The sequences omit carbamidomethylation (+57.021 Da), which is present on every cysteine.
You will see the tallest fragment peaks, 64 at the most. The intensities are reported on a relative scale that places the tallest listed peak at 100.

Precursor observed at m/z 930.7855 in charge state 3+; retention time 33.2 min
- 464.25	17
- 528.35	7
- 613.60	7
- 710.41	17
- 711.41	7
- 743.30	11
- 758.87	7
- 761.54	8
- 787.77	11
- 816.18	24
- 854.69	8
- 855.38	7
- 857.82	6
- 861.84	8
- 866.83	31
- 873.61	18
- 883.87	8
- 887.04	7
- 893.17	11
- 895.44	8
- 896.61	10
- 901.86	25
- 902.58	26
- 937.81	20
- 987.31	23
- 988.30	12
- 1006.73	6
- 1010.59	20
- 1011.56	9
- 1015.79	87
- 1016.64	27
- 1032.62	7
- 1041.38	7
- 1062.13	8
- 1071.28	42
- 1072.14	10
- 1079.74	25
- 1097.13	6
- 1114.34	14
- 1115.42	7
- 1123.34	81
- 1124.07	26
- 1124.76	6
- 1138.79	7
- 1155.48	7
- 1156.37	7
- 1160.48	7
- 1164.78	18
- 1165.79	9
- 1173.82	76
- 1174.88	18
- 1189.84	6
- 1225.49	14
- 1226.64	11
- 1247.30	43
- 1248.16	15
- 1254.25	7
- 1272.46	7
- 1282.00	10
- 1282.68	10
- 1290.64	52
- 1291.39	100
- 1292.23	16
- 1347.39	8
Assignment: PLSFTSQGVAATGGYQSQHYFVSETK [secure, 99%]
Formula: C125H184N32O41
Calculated monoisotopic mass: 2789.3297 Da
Backbone bonds with an ion: 20 of 25
From protein: Lipoprotein (MXAN_1689, Q1DBN2)
Precursor neutral mass: 2789.335 Da
Termini: one end was not made by the enzyme
Order not fixed by the main ion series: Y15-Q16, S17-Q18, F21-V22, S23-E24, T25-K26
Peak labels:
- 464.25	17 = y4
- 528.35	7 = b5-H2O
- 613.60	7 = y10++
- 710.41	17 = y6
- 711.41	7 = y6 iso1
- 743.30	11 = unknown
- 758.87	7 = y12++
- 761.54	8 = b7
- 787.77	11 = y13++
- 816.18	24 = y14++
- 854.69	8 = unknown
- 855.38	7 = unknown
- 857.82	6 = unknown
- 861.84	8 = unknown
- 866.83	31 = y15++
- 873.61	18 = y7
- 883.87	8 = unknown
- 887.04	7 = unknown
- 893.17	11 = unknown
- 895.44	8 = unknown
- 896.61	10 = unknown
- 901.86	25 = y16++
- 902.58	26 = unknown
- 937.81	20 = y17++
- 987.31	23 = y18++
- 988.30	12 = unknown
- 1006.73	6 = unknown
- 1010.59	20 = y8
- 1011.56	9 = y8 iso1
- 1015.79	87 = y19++
- 1016.64	27 = unknown
- 1032.62	7 = unknown
- 1041.38	7 = unknown
- 1062.13	8 = unknown
- 1071.28	42 = unknown
- 1072.14	10 = unknown
- 1079.74	25 = y20++
- 1097.13	6 = unknown
- 1114.34	14 = unknown
- 1115.42	7 = unknown
- 1123.34	81 = y21++
- 1124.07	26 = unknown
- 1124.76	6 = unknown
- 1138.79	7 = unknown
- 1155.48	7 = unknown
- 1156.37	7 = unknown
- 1160.48	7 = b12
- 1164.78	18 = unknown
- 1165.79	9 = unknown
- 1173.82	76 = y22++
- 1174.88	18 = unknown
- 1189.84	6 = unknown
- 1225.49	14 = y10
- 1226.64	11 = y10 iso1
- 1247.30	43 = y23++
- 1248.16	15 = unknown
- 1254.25	7 = unknown
- 1272.46	7 = b24++
- 1282.00	10 = unknown
- 1282.68	10 = unknown
- 1290.64	52 = y24++
- 1291.39	100 = unknown
- 1292.23	16 = unknown
- 1347.39	8 = y25++

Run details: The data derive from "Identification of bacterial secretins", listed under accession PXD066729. Sample conditions: organism: Microcoleus autumnalis (Phormidium autumnale); material: cell envelope. Enzyme: trypsin. Acquired on LTQ Orbitrap Elite with CID. MS2 resolution: low (0.5 m/z tolerance).